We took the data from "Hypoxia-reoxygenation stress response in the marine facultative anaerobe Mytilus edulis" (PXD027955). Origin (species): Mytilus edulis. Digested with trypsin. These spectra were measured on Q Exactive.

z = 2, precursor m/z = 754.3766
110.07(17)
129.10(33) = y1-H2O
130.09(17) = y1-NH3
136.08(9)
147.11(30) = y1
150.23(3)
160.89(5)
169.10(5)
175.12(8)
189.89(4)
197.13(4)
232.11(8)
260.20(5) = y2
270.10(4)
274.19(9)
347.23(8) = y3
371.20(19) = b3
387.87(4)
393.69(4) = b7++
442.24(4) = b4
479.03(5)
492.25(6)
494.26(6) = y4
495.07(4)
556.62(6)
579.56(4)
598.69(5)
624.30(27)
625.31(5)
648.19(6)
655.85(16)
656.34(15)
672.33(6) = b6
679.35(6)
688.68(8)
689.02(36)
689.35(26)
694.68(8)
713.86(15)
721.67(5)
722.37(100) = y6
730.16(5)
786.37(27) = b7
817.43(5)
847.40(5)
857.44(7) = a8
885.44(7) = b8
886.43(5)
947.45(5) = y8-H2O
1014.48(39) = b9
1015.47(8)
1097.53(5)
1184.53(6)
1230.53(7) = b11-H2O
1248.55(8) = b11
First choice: RVDATENVEM[Oxidation]SIK
Certainty: 99%
Modified residues: oxidation on M10 | Formula: C61H106N18O24S | Monoisotopic mass: 1506.7348 Da | Error: +2.5 ppm | Intensity explained: 51% | Cleavages seen: 9 of 12 | Measured neutral mass: 1506.739 Da | Order not fixed by the main ion series: R1-D3, T5-E6